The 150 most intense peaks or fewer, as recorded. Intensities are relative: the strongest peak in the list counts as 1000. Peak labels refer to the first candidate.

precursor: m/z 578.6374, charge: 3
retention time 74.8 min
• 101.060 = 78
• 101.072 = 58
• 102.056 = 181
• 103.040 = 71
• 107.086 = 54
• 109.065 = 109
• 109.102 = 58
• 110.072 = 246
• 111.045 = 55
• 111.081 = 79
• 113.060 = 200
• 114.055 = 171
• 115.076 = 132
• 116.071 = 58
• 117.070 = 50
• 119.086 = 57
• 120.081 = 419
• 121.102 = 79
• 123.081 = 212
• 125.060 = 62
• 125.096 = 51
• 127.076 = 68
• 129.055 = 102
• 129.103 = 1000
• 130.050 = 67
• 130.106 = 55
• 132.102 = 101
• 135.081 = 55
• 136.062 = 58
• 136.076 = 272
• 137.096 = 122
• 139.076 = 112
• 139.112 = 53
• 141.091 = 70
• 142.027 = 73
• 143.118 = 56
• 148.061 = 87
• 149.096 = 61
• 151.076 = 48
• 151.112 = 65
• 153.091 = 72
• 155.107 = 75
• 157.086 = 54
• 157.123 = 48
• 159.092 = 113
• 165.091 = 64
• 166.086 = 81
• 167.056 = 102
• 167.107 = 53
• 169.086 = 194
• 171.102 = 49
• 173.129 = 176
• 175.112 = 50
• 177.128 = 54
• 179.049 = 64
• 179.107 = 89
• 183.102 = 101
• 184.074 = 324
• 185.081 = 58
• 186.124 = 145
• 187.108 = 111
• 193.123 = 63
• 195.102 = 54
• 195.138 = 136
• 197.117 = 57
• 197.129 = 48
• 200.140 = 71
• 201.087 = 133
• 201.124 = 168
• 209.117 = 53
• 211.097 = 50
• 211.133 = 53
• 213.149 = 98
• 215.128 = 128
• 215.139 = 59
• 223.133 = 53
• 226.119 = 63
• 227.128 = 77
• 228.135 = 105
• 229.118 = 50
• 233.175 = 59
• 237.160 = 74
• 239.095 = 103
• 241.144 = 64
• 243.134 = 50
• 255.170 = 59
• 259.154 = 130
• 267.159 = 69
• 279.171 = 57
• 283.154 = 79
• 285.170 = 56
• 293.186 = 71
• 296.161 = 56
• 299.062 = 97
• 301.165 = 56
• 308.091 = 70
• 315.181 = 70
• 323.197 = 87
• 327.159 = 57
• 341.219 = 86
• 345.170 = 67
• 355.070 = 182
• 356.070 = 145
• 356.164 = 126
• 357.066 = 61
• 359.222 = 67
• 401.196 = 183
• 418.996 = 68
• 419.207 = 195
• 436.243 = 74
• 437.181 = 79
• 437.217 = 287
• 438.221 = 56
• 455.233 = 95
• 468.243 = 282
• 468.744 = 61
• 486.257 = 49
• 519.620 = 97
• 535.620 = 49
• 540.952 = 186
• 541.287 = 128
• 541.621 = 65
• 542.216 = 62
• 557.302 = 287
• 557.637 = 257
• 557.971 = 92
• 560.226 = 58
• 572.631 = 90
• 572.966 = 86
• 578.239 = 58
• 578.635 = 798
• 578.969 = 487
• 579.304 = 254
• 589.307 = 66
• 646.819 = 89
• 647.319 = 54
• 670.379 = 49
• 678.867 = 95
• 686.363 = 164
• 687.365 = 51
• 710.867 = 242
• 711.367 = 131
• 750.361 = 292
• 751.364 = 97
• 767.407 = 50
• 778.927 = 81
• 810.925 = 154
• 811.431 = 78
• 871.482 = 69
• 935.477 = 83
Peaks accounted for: E immonium at 102.056 | b1 at 114.055 | y1-H2O at 130.050 | y1 at 148.061 | W immonium at 159.092 | b2 at 201.087 | b3-H2O at 296.161 | y7-CH4SO^2 at 436.243 | y7^2 at 468.243 | y7^2+i at 468.744 | y13^3 at 540.952 | y13^3+i at 541.287 | y13^3+2i at 541.621 | precursor-CH4SO^3 at 557.302 | precursor-CH4SO^3+i at 557.637 | precursor-CH4SO^3+2i at 557.971 | precursor-H2O^3 at 572.631 | precursor-H2O^3+i at 572.966 | precursor^3 at 578.635 | precursor^3+i at 578.969 | precursor^3+2i at 579.304 | y9^2 at 589.307 | y10^2 at 646.819 | y10^2+i at 647.319 | b6 at 670.379 | y11-CH4SO^2 at 678.867 | y5-CH4SO at 686.363 | y5-CH4SO+i at 687.365 | y11^2 at 710.867 | y11^2+i at 711.367 | y5 at 750.361 | y5+i at 751.364 | y12^2 at 767.407 | y13-CH4SO^2 at 778.927 | y13^2 at 810.925 | y13^2+i at 811.431 | y7-CH4SO at 871.482 | y7 at 935.477
Putative peptide: (+42.01)-ASLKDLEGKWRLM(+15.99)E 98%
Formula: C76H124N20O24S | Calculated monoisotopic mass: 1732.8818 Da | Bonds covered: 9 of 13 | Protein match: Fatty acid-binding protein 5 (Fabp5, Q05816) | Position in protein: 2-15 | Measured neutral mass: 1732.890 Da | Order taken from the database: G8-K9, W10-M13

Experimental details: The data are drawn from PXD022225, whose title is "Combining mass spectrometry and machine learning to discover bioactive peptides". Sample species: Mus musculus. Sample conditions: material: brain; strain: C57BL/KS; genotype: Lepr db/+; health: lean control; time: age 15 weeks. These peptides were analyzed without prior protease digestion. The fragments were produced by HCD.